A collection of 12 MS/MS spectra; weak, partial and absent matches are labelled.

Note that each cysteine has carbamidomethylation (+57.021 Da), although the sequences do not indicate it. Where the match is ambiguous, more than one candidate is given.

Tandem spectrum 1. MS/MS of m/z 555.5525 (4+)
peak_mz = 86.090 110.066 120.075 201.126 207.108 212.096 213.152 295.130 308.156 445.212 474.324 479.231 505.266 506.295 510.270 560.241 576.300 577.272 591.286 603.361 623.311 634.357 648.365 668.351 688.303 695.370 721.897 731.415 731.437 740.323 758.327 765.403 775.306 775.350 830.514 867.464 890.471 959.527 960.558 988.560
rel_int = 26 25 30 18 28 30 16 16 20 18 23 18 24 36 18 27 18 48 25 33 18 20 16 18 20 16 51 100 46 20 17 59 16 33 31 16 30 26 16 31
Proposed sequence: LVGTPNPSTPLPNTVPQFIAR
Reliability: low
Alternative assignments: n/a
Observed mass: 2218.181 Da
Peak annotations: 634.36: y5; 731.42: y6; 867.46: b9

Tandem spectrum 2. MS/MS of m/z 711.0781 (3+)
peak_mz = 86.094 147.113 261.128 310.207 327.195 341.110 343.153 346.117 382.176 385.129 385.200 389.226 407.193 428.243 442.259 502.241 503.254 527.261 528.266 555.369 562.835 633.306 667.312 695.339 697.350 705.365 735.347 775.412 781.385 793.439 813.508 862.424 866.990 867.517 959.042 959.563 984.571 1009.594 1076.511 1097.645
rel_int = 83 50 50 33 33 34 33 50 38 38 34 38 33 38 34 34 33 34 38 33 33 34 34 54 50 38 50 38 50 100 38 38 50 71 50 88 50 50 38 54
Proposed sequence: LTALGRPQFLLQFSEVLAK
Reliability: fairly high
Alternative assignments: n/a
Modifications: none | Monoisotopic mass: 2130.2201 Da | Share of listed intensity explained: 27% | Bond coverage: 7 of 18 | Observed mass: 2130.212 Da | Order taken from the database: A3-L4, G5-F9, L11-Q12, F13-A18
Peak annotations: 147.11: y1; 793.44: y7; 866.99: y15(2+); 959.04: y17(2+); 1009.59: y18(2+); 984.57: b9; 1097.65: b10; 86.09: imm(L/I)

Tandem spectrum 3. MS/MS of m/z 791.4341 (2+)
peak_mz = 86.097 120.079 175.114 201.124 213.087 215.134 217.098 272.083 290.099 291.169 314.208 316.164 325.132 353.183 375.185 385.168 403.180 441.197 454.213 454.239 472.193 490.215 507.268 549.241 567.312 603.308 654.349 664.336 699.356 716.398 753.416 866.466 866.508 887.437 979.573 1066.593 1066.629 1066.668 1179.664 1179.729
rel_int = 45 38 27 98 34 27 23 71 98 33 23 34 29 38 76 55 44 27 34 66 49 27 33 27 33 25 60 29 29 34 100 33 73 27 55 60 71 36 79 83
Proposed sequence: SSDIISLLVSIYGSK
Reliability: high
Alternative assignments: n/a
Modifications: none | Monoisotopic mass: 1580.8661 Da | Share of listed intensity explained: 47% | Bond coverage: 9 of 14 | Observed mass: 1580.854 Da | Order taken from the database: S1-D3, I11-Y12, G13-K15
Peak annotations: 291.17: y3; 567.31: y5; 654.35: y6; 753.42: y7; 866.51: y8; 979.57: y9; 1066.63: y10; 290.10: b3; 403.18: b4; 603.31: b6; 272.08: b3-H2O; 385.17: b4-H2O; 201.12: internal-IS; 314.21: internal-IIS; 86.10: imm(L/I)

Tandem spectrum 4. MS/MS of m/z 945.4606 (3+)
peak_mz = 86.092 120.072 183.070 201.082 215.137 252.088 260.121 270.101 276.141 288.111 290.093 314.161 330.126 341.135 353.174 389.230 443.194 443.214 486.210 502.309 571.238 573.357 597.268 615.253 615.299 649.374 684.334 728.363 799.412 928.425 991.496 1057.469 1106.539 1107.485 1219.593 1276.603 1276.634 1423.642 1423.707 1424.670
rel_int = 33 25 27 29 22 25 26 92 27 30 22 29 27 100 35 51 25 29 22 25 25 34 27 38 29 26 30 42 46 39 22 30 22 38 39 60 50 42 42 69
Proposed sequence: (+42.01)-SASAQQLAEELQIFGLDCEEALIEK
Reliability: fairly high
Alternative assignments: n/a
Modifications: acetylation on the N-terminus | Monoisotopic mass: 2833.3692 Da | Share of listed intensity explained: 26% | Bond coverage: 7 of 24 | Observed mass: 2833.360 Da | Order taken from the database: S1-L7, A8-E9, L11-F14, L16-D17, C18-E20, A21-K25
Peak annotations: 573.36: y5; 991.50: y8; 1219.59: y10; 1276.60: y11; 728.36: b7; 928.43: b9; 1057.47: b10; 597.27: b6-H2O; 260.12: a3; 330.13: internal-AEE; 443.21: internal-LAEE

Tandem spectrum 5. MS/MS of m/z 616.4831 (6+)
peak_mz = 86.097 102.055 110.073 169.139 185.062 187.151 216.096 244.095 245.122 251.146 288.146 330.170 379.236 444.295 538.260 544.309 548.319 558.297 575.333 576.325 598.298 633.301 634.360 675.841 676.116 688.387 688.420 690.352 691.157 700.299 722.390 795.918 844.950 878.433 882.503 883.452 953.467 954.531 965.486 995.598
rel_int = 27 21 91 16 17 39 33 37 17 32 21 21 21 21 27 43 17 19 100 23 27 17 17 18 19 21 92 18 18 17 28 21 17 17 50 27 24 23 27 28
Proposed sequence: NETLDATHLAEFHQIEGVVADHGLTLGHLMGVLR
Reliability: low
Alternative assignments: n/a
Observed mass: 3692.855 Da
Peak annotations: 444.30: y4; 575.33: y5; 688.42: y6; 882.50: y8; 995.60: y9; 844.95: y16(2+); 244.10: b2; 558.30: y5-NH3; 216.10: a2; 330.17: internal-TLD; 86.10: imm(L/I); 102.06: imm(E); 110.07: imm(H)

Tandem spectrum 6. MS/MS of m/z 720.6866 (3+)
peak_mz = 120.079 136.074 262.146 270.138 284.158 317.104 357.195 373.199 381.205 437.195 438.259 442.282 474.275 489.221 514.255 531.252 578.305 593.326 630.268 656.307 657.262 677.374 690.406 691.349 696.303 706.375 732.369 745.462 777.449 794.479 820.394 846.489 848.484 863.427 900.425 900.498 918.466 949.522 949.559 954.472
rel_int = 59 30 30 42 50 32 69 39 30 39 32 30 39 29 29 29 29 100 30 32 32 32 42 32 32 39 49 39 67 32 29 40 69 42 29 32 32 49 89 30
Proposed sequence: SQALNAFGSGDYTAAIAFLDK
Reliability: fairly high
Alternative assignments: n/a
Modifications: none | Monoisotopic mass: 2159.0535 Da | Share of listed intensity explained: 28% | Bond coverage: 6 of 20 | Observed mass: 2159.038 Da | Order taken from the database: S1-N5, A6-F7, G8-Y12, A15-I16, A17-K21
Peak annotations: 593.33: y5; 777.45: y7; 848.48: y8; 949.52: y9; 514.26: b5; 732.37: b7; 120.08: imm(F); 136.07: imm(Y)

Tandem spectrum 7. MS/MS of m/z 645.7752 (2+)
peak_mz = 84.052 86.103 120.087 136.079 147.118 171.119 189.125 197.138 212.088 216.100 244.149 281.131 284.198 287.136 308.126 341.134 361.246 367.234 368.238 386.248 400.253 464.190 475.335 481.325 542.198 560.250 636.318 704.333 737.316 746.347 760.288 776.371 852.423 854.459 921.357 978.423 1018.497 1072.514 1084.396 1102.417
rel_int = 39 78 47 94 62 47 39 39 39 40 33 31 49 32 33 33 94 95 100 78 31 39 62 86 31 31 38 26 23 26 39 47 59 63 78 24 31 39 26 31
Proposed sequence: SQASADEYSYVA
Reliability: fairly high
Alternative assignments: n/a
Modifications: none | Monoisotopic mass: 1289.5412 Da | Share of listed intensity explained: 11% | Bond coverage: 3 of 11 | Observed mass: 1289.536 Da | Order taken from the database: S1-Q2, S4-Y10, V11-A12
Peak annotations: 189.13: y2; 216.10: b2; 287.14: b3; 1102.42: b10; 921.36: b9-H2O

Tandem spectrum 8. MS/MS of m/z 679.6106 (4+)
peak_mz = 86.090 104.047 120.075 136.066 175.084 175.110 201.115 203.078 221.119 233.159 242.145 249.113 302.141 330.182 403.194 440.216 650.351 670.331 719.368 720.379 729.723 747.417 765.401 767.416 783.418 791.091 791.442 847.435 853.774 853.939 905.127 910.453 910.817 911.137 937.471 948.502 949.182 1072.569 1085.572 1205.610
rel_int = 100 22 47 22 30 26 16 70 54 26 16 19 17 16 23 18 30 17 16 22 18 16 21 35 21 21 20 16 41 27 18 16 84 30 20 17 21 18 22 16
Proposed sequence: TSSSIPPIILLQFLHMAFPQFAEK
Reliability: fairly high
Alternative assignments: n/a
Modifications: none | Monoisotopic mass: 2714.4506 Da | Share of listed intensity explained: 14% | Bond coverage: 7 of 23 | Observed mass: 2714.413 Da | Order taken from the database: T1-I5, L11-F13, L14-M16, A17-F18, P19-K24
Peak annotations: 719.37: y6; 937.47: y8; 440.22: y11(3+); 853.94: y14(2+); 747.42: y19(3+); 670.33: b7; 783.42: b8; 765.40: b8-H2O

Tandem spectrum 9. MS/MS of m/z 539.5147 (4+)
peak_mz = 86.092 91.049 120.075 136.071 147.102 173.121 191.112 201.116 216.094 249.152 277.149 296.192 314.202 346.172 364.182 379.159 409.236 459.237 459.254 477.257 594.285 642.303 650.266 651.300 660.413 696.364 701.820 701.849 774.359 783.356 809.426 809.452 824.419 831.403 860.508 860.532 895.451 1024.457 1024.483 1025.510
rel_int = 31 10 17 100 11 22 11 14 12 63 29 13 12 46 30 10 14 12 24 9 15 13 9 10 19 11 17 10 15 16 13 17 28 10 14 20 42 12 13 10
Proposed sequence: YISLIYTNYEAGKDDYVK
Reliability: fairly high
Alternative assignments: n/a
Modifications: none | Monoisotopic mass: 2154.0521 Da | Share of listed intensity explained: 41% | Bond coverage: 10 of 17 | Observed mass: 2154.030 Da | Order taken from the database: Y1-I2, G12-D15, Y16-K18
Peak annotations: 409.24: y3; 824.42: y7; 895.45: y8; 1024.48: y9; 594.29: y10(2+); 651.30: y11(2+); 701.82: y12(2+); 783.36: y13(2+); 277.15: b2; 364.18: b3; 642.30: y11-H2O(2+); 774.36: y13-H2O(2+); 831.40: y14-NH3(2+); 346.17: b3-H2O; 459.25: b4-H2O; 379.16: internal-YTN

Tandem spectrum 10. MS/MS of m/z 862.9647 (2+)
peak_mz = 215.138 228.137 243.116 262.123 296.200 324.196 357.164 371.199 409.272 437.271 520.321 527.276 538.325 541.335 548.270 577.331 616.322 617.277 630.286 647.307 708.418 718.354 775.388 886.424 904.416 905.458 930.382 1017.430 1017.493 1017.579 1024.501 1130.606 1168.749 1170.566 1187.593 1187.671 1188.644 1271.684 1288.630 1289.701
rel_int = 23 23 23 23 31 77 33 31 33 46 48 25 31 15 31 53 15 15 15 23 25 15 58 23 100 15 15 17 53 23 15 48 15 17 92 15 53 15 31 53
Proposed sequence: (-17.03)-QIVLTGILEQVVNCR
Reliability: high
Alternative assignments: n/a
Modifications: cyclisation to pyroglutamate on the N-terminus | Monoisotopic mass: 1723.9291 Da | Share of listed intensity explained: 47% | Bond coverage: 8 of 14 | Observed mass: 1723.915 Da | Order taken from the database: Q1-V3, Q10-V11, V12-R15
Peak annotations: 548.27: y4; 775.39: y6; 904.42: y7; 1130.61: y9; 324.20: b3; 437.27: b4; 538.33: b5; 708.42: b7; 886.42: y7-H2O; 520.32: b5-H2O; 577.33: b6-H2O; 296.20: a3; 215.14: internal-LT; 228.14: internal-QV

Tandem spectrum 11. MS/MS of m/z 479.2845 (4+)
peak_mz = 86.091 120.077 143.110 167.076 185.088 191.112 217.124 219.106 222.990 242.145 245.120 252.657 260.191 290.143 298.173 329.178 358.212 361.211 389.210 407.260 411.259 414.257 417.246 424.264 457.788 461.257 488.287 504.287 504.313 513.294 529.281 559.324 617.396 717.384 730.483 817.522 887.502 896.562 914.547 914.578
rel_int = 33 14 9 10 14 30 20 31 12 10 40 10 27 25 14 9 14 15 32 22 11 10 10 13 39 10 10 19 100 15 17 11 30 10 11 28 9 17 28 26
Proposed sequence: AFAVVASALGIPSLLPFLK
Reliability: high
Alternative assignments: n/a
Modifications: none | Monoisotopic mass: 1913.1390 Da | Share of listed intensity explained: 44% | Bond coverage: 10 of 18 | Observed mass: 1913.109 Da | Order taken from the database: A1-V5, S7-A8, L9-G10, F17-K19
Peak annotations: 407.26: y3; 504.31: y4; 617.40: y5; 730.48: y6; 817.52: y7; 914.58: y8; 457.79: y8(2+); 488.29: b5; 559.32: b6; 717.38: b8; 887.50: b10; 896.56: y8-H2O; 298.17: internal-IPS; 358.21: internal-LPF; 411.26: internal-IPSL; 417.25: internal-FAVV

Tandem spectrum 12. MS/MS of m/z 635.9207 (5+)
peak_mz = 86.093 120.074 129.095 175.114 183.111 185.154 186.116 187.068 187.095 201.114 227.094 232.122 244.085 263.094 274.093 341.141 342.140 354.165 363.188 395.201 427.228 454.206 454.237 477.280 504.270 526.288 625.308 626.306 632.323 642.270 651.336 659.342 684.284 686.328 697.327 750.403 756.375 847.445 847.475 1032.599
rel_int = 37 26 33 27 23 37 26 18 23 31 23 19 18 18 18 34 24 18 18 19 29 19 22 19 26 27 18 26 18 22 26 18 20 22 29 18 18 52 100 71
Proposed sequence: IVSGEAESVEVTPENLQDFVGKPVFTVER
Reliability: low
Alternative assignments: n/a
Observed mass: 3174.567 Da
Peak annotations: 175.11: y1; 504.27: y4; 651.34: y5; 750.40: y6; 686.33: b7; 632.32: precursor-H2O(5+); 341.14: internal-PEN

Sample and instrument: The sample originates from Homo sapiens. Protease: trypsin. Instrument = TripleTOF 5600.